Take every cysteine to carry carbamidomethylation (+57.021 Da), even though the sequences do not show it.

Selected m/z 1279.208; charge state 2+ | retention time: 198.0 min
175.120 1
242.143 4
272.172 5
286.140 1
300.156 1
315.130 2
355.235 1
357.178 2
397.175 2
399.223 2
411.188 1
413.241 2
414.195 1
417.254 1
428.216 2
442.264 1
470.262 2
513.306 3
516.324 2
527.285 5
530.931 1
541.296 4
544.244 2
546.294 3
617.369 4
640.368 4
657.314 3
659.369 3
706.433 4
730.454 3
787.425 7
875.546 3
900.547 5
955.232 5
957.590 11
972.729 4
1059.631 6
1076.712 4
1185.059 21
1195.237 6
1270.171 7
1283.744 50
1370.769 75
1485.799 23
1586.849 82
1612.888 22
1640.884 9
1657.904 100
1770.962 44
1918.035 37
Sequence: ILQDAVFLATDSPQTGGILTVNKR (confident, 99%)
PTMs: none
Elemental formula: C113H189N31O36
Monoisotopic mass: 2556.3912 Da
Matched intensity: 80%
Bonds covered: 17 of 23
Precursor neutral mass: 2556.401 Da
Order taken from the database: I1-Q3, P13-T15, G17-I18, N22-K23
Matched peaks: 175.12 y1 | 417.25 y3 | 516.32 y4 | 617.37 y5 | 730.45 y6 | 900.55 y8 | 957.59 y9 | 1283.74 y12 | 1370.77 y13 | 1485.80 y14 | 1586.85 y15 | 1657.90 y16 | 1770.96 y17 | 1918.04 y18 | 355.24 b3 | 470.26 b4 | 541.30 b5 | 640.37 b6 | 787.43 b7 | 1640.88 y16-NH3 | 442.26 a4 | 286.14 int DAV | 315.13 int QDA | 357.18 int LQD | 414.20 int QDAV | 428.22 int LQDA

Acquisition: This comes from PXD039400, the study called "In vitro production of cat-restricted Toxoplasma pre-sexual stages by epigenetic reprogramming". Species in the dataset: Homo sapiens and Toxoplasma gondii RH. Infected human fibroblasts were lysed in cell lysis buffer. Proteins were stacked on a NuPAGE gel and digested in-gel with trypsin. NanoLC-MS/MS used a 200 cm µPAC column, a 360-min gradient and a Q Exactive HF. Sample details: strain: RH AP2XII-1 mAID / AP2XI-2 mAID; material: infected human foreskin fibroblast cells; genotype: AP2XII-1 and AP2XI-2 conditional double knockdown (auxin-inducible degron); treatment: indole-3-acetic acid (AP2 depletion); time: 48 h; medium: DMEM with 10% fetal bovine serum. The protease used was trypsin. These spectra were measured on Q Exactive HF.